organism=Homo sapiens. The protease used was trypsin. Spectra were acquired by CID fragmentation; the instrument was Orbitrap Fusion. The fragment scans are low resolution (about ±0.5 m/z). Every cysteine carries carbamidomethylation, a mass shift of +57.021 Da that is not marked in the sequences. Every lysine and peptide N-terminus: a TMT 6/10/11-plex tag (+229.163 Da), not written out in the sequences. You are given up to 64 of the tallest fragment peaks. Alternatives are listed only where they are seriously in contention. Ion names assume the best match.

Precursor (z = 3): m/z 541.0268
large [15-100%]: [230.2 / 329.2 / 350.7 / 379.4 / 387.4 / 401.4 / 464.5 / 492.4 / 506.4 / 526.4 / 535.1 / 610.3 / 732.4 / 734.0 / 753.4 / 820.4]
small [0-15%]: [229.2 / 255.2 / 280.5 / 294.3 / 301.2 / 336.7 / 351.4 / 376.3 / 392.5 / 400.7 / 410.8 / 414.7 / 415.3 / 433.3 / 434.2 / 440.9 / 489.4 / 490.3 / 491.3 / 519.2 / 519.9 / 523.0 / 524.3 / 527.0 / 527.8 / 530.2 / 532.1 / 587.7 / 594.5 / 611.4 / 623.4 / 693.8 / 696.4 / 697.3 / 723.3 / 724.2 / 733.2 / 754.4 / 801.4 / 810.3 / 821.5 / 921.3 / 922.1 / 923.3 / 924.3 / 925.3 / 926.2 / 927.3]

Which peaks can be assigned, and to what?
376.3,y(1)+ +K
610.3,y(3)+ +AY
723.3,y(4)+ +L
820.4,y(5)+ +P
410.8,y(5)++
294.3,b(1)++ +K
350.7,b(2)++ +L
801.4,b(3)+ +T
401.4,b(3)++
506.4,b(5)++ +PL
623.4,b(7)++ +AY
535.1,prec-H2O+++
611.4,y(3)+ 13C
724.2,y(4)+ 13C
821.5,y(5)+ 13C

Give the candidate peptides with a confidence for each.
KLTPLAYK 99%

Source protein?
Sonic hedgehog protein (SHH, Q15465), residues 38 to 45.

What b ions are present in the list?
b1, b2, b3, b5 and b7.

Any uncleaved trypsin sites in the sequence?
1, C-terminal to K1.

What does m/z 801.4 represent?
At m/z 801.4 the ion is b(3)+, which denotes the first 3 residues (KLT), charge 1+.